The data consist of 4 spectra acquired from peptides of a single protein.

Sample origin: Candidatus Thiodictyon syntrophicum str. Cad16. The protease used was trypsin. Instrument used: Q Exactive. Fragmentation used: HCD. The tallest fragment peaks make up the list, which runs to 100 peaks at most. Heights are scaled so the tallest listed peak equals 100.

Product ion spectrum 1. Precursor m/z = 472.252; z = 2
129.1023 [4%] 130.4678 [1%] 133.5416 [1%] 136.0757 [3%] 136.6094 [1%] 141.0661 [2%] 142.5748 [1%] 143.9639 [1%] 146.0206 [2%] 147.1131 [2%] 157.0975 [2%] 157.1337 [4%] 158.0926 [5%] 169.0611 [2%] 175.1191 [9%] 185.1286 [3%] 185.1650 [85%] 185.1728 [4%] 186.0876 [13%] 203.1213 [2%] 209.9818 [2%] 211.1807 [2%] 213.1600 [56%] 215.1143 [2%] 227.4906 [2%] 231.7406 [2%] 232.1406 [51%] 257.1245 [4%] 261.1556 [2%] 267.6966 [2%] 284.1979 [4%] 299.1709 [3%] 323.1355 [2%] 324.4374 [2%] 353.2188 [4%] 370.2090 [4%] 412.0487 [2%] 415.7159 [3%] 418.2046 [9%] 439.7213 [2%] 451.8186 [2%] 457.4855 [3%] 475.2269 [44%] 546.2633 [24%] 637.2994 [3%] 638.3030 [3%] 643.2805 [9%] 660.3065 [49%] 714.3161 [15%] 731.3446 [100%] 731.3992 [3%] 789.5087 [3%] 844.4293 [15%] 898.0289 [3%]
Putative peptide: VLANAGADGR (99%)
Annotation:
m/z 731.3446: y8
m/z 185.1650: a2
m/z 213.1600: b2
m/z 232.1406: y2
m/z 660.3065: y7
m/z 475.2269: y5
m/z 546.2633: y6
m/z 714.3161: y8-17
m/z 844.4293: y9
m/z 186.0876: AN internal
m/z 643.2805: y7-17
m/z 175.1191: y1
m/z 418.2046: y4
m/z 158.0926: y1-17
m/z 257.1245: ANA internal
m/z 284.1979: b3
m/z 370.2090: LANA internal
m/z 157.1337: LA-28 internal
m/z 299.1709: LAN internal
m/z 185.1286: LA internal
m/z 215.1143: y2-17

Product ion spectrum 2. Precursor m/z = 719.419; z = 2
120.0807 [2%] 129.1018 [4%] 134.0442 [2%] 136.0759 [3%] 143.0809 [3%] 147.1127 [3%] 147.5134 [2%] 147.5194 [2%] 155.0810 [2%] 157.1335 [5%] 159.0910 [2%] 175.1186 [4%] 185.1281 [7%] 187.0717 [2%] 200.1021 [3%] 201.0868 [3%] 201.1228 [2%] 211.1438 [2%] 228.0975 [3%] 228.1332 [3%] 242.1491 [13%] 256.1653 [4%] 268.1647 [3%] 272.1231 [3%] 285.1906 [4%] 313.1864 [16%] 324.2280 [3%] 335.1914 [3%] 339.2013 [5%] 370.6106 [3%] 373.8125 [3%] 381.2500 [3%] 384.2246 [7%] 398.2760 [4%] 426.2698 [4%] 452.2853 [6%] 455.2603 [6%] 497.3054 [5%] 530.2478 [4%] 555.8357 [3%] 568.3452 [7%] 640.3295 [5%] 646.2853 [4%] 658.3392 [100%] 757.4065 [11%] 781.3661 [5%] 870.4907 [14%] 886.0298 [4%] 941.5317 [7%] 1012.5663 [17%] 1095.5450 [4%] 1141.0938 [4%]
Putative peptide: LAAGLAALVPPESTK (99%)
Annotation:
m/z 658.3392: y6
m/z 1012.5663: y10
m/z 313.1864: b4
m/z 870.4907: y8
m/z 242.1491: AGL internal
m/z 757.4065: y7
m/z 185.1281: b2
m/z 941.5317: y9
m/z 568.3452: b7
m/z 640.3295: y6-18
m/z 157.1335: a2
m/z 497.3054: b6
m/z 426.2698: b5
m/z 398.2760: a5
m/z 256.1653: b3
m/z 285.1906: a4
m/z 129.1018: y1-18
m/z 335.1914: y3
m/z 381.2500: ALVP internal
m/z 147.1127: y1
m/z 200.1021: AAG internal
m/z 143.0809: AA internal

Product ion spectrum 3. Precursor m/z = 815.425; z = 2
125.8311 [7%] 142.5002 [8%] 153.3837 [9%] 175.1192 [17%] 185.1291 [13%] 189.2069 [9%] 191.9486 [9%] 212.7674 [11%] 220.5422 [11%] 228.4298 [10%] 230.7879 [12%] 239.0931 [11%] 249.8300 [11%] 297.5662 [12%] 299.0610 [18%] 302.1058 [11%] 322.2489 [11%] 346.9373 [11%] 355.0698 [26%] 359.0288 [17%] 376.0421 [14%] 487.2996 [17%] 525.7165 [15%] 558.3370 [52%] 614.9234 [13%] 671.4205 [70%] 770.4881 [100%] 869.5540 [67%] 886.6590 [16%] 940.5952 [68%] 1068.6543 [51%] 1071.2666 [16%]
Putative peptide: GM(+15.99)GNGEQAVVLAAAAVR (99%)
Annotation:
m/z 770.4881: y8
m/z 671.4205: y7
m/z 940.5952: y10
m/z 869.5540: y9
m/z 558.3370: y6
m/z 1068.6543: y11
m/z 487.2996: y5
m/z 175.1192: y1
m/z 185.1291: LA internal

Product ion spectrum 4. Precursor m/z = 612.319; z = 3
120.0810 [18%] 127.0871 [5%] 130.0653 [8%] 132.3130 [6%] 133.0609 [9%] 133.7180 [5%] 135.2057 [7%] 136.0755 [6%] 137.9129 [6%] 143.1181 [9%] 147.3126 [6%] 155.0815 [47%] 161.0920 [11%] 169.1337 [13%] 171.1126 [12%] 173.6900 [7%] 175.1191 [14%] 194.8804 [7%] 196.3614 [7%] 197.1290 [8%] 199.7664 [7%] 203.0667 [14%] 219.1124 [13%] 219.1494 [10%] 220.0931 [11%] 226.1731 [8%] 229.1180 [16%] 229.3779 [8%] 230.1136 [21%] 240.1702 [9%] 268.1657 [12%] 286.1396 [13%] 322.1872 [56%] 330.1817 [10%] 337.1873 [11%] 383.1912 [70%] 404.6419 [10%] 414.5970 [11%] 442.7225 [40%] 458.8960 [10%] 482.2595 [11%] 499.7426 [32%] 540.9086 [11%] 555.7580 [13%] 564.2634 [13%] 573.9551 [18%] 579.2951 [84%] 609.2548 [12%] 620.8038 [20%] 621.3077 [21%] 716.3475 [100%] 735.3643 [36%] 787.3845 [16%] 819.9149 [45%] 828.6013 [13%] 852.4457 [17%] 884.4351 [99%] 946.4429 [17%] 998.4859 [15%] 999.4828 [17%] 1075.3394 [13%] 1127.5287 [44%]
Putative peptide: VPGLDLLENPAHQEFR (99%)
Annotation:
m/z 716.3475: y5
m/z 884.4351: y7
m/z 579.2951: y4
m/z 383.1912: PGLD internal
m/z 322.1872: y2
m/z 155.0815: PG internal
m/z 819.9149: y14^2
m/z 1127.5287: y9
m/z 442.7225: y7^2
m/z 499.7426: y8^2
m/z 621.3077: y10^2 iso1
m/z 620.8038: y10^2
m/z 120.0810: Imm-F
m/z 999.4828: y8 iso1
m/z 787.3845: y6
m/z 229.1180: LD internal
m/z 998.4859: y8
m/z 175.1191: y1
m/z 169.1337: a2
m/z 564.2634: y9^2
m/z 286.1396: GLD internal
m/z 555.7580: y9-17^2
m/z 268.1657: PGL internal
m/z 171.1126: GL internal
m/z 482.2595: b5
m/z 143.1181: GL-28 internal
m/z 197.1290: b2
m/z 127.0871: PG-28 internal

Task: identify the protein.
Alpha-2-macroglobulin (THSYN_11970, A0A2K8U7S7).